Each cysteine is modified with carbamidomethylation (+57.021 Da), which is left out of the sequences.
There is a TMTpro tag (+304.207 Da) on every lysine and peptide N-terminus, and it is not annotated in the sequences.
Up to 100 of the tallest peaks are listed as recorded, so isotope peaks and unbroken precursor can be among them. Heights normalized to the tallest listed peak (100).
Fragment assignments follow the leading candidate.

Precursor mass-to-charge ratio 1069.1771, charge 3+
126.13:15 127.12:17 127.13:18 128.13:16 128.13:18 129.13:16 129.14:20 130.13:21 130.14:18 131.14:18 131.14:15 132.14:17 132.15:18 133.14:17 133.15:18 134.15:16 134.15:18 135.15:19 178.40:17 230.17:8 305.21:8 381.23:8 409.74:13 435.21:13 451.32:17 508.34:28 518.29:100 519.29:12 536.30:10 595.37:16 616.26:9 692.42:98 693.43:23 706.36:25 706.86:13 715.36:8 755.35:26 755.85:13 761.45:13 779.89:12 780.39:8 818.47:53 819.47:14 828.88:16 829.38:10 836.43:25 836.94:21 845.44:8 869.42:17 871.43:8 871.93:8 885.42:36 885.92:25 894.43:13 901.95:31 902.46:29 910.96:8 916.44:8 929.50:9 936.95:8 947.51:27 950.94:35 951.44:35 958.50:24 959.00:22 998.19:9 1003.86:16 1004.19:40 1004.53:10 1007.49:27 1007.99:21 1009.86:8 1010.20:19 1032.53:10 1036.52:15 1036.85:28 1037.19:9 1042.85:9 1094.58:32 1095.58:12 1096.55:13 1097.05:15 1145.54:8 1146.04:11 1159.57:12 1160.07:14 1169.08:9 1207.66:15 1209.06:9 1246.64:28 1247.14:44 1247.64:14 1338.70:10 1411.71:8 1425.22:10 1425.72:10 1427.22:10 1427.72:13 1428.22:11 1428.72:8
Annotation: 451.32 is y1 +K, 508.34 is y2 +G, 595.37 is y3 +S, 692.42 is y4 +P, 916.44 is y6 +GS[+79.9663], 616.26 is b3 +SGS[+79.9663], 869.42 is b5 +PR, 435.21 is b5(2+), 755.35 is b11(2+), 828.88 is b12(2+) +F, 885.42 is b13(2+) +L, 950.94 is b14(2+) +M, 1007.49 is b15(2+) +L, 1145.54 is b17(2+) +FE, 761.45 is y5-H3PO4, 381.23 is y5-H3PO4(2+), 818.47 is y6-H3PO4, 409.74 is y6-H3PO4(2+), 947.51 is y7-H3PO4, 1094.58 is y8-H3PO4, 1207.66 is y9-H3PO4, 1338.70 is y10-H3PO4, 1246.64 is y20-H3PO4(2+), 518.29 is b3-H3PO4, 1411.71 is b11-H3PO4, 706.36 is b11-H3PO4(2+), 779.89 is b12-H3PO4(2+), 836.43 is b13-H3PO4(2+), 901.95 is b14-H3PO4(2+), 958.50 is b15-H3PO4(2+), 1096.55 is b17-H3PO4(2+), 1036.52 is prec-H3PO4(3+), 305.21 is intact tag, 126.13 is reporter, 127.12 is reporter, 127.13 is reporter, 128.13 is reporter, 128.13 is reporter, 129.13 is reporter, 129.14 is reporter, 130.13 is reporter, 130.14 is reporter, 131.14 is reporter, 131.14 is reporter, 132.14 is reporter, 132.15 is reporter, 133.14 is reporter, 133.15 is reporter, 134.15 is reporter, 134.15 is reporter, 135.15 is reporter, 519.29 is b3-H3PO4 isotope, 693.43 is y4 isotope, 706.86 is b11-H3PO4(2+) isotope, 755.85 is b11(2+) isotope, 780.39 is b12-H3PO4(2+) isotope, 819.47 is y6-H3PO4 isotope, 829.38 is b12(2+) isotope, 836.94 is b13-H3PO4(2+) isotope, 885.92 is b13(2+) isotope, 902.46 is b14-H3PO4(2+) isotope, 951.44 is b14(2+) isotope, 959.00 is b15-H3PO4(2+) isotope, 1007.99 is b15(2+) isotope, 1036.85 is prec-H3PO4(3+) isotope, 1037.19 is prec-H3PO4(3+) 2nd isotope, 1095.58 is y8-H3PO4 isotope, 1097.05 is b17-H3PO4(2+) isotope, 1146.04 is b17(2+) isotope, 1247.14 is y20-H3PO4(2+) isotope, 1247.64 is y20-H3PO4(2+) 2nd isotope
ID: SGS[+79.9663]PRPTEPTDFLMLFEGS[+79.9663]PSGK 0.98
Modifications: phosphorylation on S3 and phosphorylation on S19; Elemental formula: C123[13C]14H217N29[15N]4O48P2S; Calculated mass: 3204.5101 Da; Precursor error: -0.2 ppm; Explained intensity: 82%; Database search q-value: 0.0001; Neutral mass: 3204.509 Da; Residues the ladder does not order: S1-S3, P4-R5, P6-D11, F16-E17, G18-S19

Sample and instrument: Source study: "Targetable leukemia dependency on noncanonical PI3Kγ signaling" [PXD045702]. The origin of the sample is Homo sapiens. Cleavage enzyme: trypsin. Instrument: Orbitrap Fusion Lumos (fragmentation by HCD).